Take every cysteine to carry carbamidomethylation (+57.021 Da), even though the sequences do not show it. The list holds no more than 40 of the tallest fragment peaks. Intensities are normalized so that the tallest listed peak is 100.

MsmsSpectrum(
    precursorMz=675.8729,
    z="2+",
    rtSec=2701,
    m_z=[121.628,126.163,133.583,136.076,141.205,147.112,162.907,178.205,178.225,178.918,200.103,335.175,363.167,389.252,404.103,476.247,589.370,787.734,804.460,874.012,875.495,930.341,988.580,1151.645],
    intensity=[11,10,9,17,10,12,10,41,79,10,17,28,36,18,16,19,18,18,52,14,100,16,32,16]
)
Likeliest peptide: AGAYIASQTVK[GG]K
Probability correct: 0.95
Chemical formula: C59H99N17O19 | Theoretical neutral mass: 1349.7303 Da | Explained intensity: 60% | Cleavages seen: 7 of 11 | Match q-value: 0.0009 | Protein match: Proteasome subunit beta type-5 (PSMB5, P28074) | Protein positions: 81-92 | Organism: Homo sapiens | Measured neutral mass: 1349.731 Da | Termini: one end was not made by the enzyme
Ions assigned: 136.08 -> immonium Y, 147.11 -> y1, 200.10 -> b3, 335.18 -> a4, 363.17 -> b4, 389.25 -> y2, 476.25 -> b5, 589.37 -> y4, 804.46 -> y6, 875.50 -> y7, 988.58 -> y8, 1151.65 -> y9

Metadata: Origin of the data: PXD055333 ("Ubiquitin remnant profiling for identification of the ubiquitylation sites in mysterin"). The origin of the sample is Homo sapiens. Experimental condition: strain: HEK293T; material: cells; extract: K-ε-GG ubiquitin remnant peptide enrichment. Protease for the digest: trypsin. These are HCD spectra acquired on Orbitrap Fusion Lumos.